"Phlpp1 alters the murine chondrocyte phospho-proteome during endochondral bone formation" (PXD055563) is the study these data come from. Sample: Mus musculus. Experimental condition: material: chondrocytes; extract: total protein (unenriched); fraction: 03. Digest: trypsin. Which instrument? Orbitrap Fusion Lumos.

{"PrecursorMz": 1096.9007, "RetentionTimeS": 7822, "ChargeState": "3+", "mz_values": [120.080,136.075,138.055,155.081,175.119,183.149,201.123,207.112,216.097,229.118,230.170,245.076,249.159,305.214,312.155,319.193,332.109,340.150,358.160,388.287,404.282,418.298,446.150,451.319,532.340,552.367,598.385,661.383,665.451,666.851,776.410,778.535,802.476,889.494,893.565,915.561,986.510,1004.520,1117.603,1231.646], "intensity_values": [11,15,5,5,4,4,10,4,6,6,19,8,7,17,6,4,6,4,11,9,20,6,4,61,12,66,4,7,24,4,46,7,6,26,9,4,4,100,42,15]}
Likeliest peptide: [TMTpro]-VQEDIDINTDDELDAYIEDLITK[TMTpro], probability 99%
Modified residues: a TMTpro tag on the N-terminus and a TMTpro tag on K23 | Theoretical neutral mass: 3287.6794 Da | Share of listed intensity explained: 84% | Backbone bonds with an ion: 13 of 22 | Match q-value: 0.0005 | Protein: ATPase MORC2A (Morc2a, Q69ZX6) | Protein positions: 1006-1028 | Organism: Mus musculus | Observed mass: 3287.680 Da
Matched peaks: 451.319 [y1] | 552.367 [y2] | 665.451 [y3] | 778.535 [y4] | 893.565 [y5] | 404.282 [b1] | 532.340 [b2] | 661.383 [b3] | 776.410 [b4] | 889.494 [b5] | 1004.520 [b6] | 1117.603 [b7] | 1231.646 [b8] | 986.510 [b6-H2O] | 201.123 [int. DI-CO] | 216.097 [int. NT] | 229.118 [int. DI] | 245.076 [int. ED] | 332.109 [int. TDD] | 340.150 [int. EDI-H2O] | 358.160 [int. EDI] | 446.150 [int. NTDD] | 136.075 [Imm-Y] | 305.214 [tag ion]